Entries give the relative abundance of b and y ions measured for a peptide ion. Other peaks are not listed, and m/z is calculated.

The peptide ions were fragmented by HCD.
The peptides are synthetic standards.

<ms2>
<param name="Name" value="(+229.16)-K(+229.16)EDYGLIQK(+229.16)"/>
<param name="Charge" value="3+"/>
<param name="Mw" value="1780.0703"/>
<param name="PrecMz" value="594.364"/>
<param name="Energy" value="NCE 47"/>
<moz>416.252 526.295 376.276 504.334 831.498 617.418 1051.582 497.784 582.837 358.739 587.428 787.524 950.587 1164.667 294.218 994.561 716.471 639.379 730.502</moz>
<intensity>100 46 38 34 18 17 15 14 13 10 7 6 6 6 4 4 3 2 2</intensity>
<ann>"b3^2" "b5^2" "y1" "y2" "b3" "y3" "b5" "b4^2" "b6^2" "b2^2" "b1" "y5" "y6" "b6" "b1^2" "b4" "b2" "b7^2" "y4"</ann>
</ms2>

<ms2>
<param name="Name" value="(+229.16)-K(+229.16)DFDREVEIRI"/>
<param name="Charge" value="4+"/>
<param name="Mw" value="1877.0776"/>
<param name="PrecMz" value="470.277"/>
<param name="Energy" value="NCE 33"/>
<moz>493.273 482.779 351.731 401.287 457.775 288.203 588.822 530.330 374.222 417.236 530.968 629.398 425.265 758.441 646.336 450.259 132.102 294.218 739.406</moz>
<intensity>100 85 68 51 51 42 40 35 28 24 24 17 16 12 11 8 6 6 4</intensity>
<ann>"b8^3" "b4^2" "b2^2" "y3" "y7^2" "y2" "y9^2" "y4" "b5^3" "b6^3" "b9^3" "y5" "b3^2" "y6" "y10^2" "b7^3" "y1" "b1^2" "b8^2"</ann>
</ms2>

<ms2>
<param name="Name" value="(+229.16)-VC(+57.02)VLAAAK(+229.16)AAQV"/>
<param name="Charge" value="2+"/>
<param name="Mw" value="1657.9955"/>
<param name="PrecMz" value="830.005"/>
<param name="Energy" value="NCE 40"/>
<moz>489.269 329.239 588.338 701.422 772.459 636.399 843.496 671.918 914.533 707.436 816.514 745.477 887.551 958.588 771.466 1071.672 1330.771 1170.741 246.145 1271.791 118.086</moz>
<intensity>100 79 74 67 67 55 49 41 31 30 24 22 22 22 19 17 12 4 2 2 1</intensity>
<ann>"b2" "b1" "b3" "b4" "b5" "b8^2" "b6" "b9^2" "b7" "b10^2" "y6" "y5" "y7" "y8" "b11^2" "y9" "y11" "y10" "y2" "b8" "y1"</ann>
</ms2>

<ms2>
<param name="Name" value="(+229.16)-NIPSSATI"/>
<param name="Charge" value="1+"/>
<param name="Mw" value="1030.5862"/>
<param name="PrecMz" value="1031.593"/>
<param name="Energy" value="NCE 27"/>
<moz>457.297 344.213 799.451 575.304 900.499 728.414 641.382 688.388 554.350</moz>
<intensity>100 22 21 18 17 12 7 6 2</intensity>
<ann>"b2" "b1" "b6" "y6" "b7" "b5" "b4" "y7" "b3"</ann>
</ms2>

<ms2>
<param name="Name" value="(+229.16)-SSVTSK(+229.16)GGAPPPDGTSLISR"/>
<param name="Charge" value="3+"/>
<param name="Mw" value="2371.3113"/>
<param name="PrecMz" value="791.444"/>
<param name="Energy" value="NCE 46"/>
<moz>733.420 581.845 617.364 404.234 175.119 503.303 604.350 317.202 945.500 262.151 1139.605 521.780 524.824 848.447 575.351 1042.553 375.235 691.382 473.254 488.319 665.890 1162.683 1233.720 676.399 820.456 1105.662 1324.686</moz>
<intensity>100 50 49 42 40 28 27 25 19 13 13 11 11 10 9 9 8 8 5 5 5 4 4 3 3 3 3</intensity>
<ann>"y7" "b8^2" "b9^2" "b2" "y1" "b3" "b4" "b1" "y9" "y2" "y11" "y10^2" "b6^2" "y8" "y5" "y10" "y3" "b5" "y9^2" "y4" "b10^2" "b8" "b9" "y6" "b13^2" "b7" "y14"</ann>
</ms2>

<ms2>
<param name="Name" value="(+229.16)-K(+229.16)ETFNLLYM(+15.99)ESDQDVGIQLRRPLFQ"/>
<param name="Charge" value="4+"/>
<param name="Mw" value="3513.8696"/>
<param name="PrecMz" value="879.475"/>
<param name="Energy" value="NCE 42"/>
<moz>539.818 596.361 663.904 652.903 785.447 482.797 409.263 358.739 1078.630 734.434 294.145 660.383 147.076 721.417 886.476 504.282 614.370 587.428 950.997 1191.714 294.218 716.471 817.518 842.960 964.587 1304.798 529.317 1057.626</moz>
<intensity>100 48 40 27 19 14 13 11 10 7 6 6 5 5 5 4 4 3 3 3 2 2 2 2 2 2 1 1</intensity>
<ann>"b5^2" "b6^2" "y11^2" "b7^2" "y13^2" "b4^2" "b3^2" "b2^2" "b5" "b8^2" "y2" "y5" "y1" "y12^2" "y15^2" "y4" "y10^2" "b1" "y16^2" "b6" "b1^2" "b2" "b3" "y14^2" "b4" "b7" "y8^2" "y8"</ann>
</ms2>

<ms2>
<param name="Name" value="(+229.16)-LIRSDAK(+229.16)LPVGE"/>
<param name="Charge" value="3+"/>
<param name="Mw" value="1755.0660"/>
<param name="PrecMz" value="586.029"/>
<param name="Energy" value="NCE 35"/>
<moz>407.753 401.203 678.442 942.582 205.082 621.900 306.723 148.060 343.254 514.287 456.338 707.417 776.503 814.498 304.150 350.239 871.545 650.875 805.014 1144.641</moz>
<intensity>100 36 15 15 13 10 9 8 8 7 6 5 5 5 4 3 2 1 1 1</intensity>
<ann>"b5^2" "y4" "b8^2" "y7" "y2" "b7^2" "b3^2" "y1" "b1" "y5" "b2" "y11^2" "b10^2" "b5" "y3" "b4^2" "y6" "y10^2" "b11^2" "y9"</ann>
</ms2>

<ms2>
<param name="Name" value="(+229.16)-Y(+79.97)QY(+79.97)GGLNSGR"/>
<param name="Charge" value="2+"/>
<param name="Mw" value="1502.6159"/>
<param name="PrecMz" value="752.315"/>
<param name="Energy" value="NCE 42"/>
<moz>175.119 473.200 958.331 601.258 319.172 232.140 433.215 660.342 603.321 546.299 901.310 844.288 903.372 1071.415 1329.511</moz>
<intensity>100 84 59 57 55 46 41 38 25 18 17 16 11 10 10</intensity>
<ann>"y1" "b1" "b5" "b2" "y3" "y2" "y4" "y7" "y6" "y5" "b4" "b3" "y8" "b6" "b9"</ann>
</ms2>

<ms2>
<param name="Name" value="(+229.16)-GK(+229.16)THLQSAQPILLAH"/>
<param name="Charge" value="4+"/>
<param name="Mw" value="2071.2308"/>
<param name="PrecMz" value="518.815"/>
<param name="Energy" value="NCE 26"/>
<moz>470.614 663.419 641.388 705.417 375.238 441.782 332.213 156.077 498.324 404.248 427.927 453.282 562.353 227.114 540.659 340.198 502.965 605.869 566.366 578.354 949.547 810.485 294.857 332.552 791.477 867.027</moz>
<intensity>100 65 43 42 41 38 35 33 30 29 29 18 18 16 11 10 9 9 6 6 5 4 3 3 3 3</intensity>
<ann>"b9^3" "y6" "b8^2" "b9^2" "b6^3" "b4^2" "y6^2" "y1" "b5^2" "b7^3" "b8^3" "y4" "b6^2" "y2" "b11^3" "y3" "b10^3" "b7^2" "y5" "b12^3" "y9" "b11^2" "b4^3" "b5^3" "y7" "b12^2"</ann>
</ms2>

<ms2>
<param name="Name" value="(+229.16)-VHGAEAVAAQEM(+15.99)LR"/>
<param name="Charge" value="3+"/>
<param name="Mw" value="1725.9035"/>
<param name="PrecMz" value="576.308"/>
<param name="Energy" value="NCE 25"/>
<moz>397.722 362.203 447.256 482.774 834.414 763.377 297.682 692.340 518.293 564.281 262.163 346.673 382.192 417.711 794.436 175.119 435.238 466.298 467.245 893.504 933.482 288.203 582.322 723.399</moz>
<intensity>100 28 28 20 10 8 7 5 4 4 3 3 3 3 3 2 2 2 2 2 2 1 1 1</intensity>
<ann>"b6^2" "b5^2" "b7^2" "b8^2" "y7" "y6" "b4^2" "y5" "b9^2" "y4" "b3^2" "y5^2" "y6^2" "y7^2" "b6" "y1" "y3" "b2" "y8^2" "b7" "y8" "y2" "b10^2" "b5"</ann>
</ms2>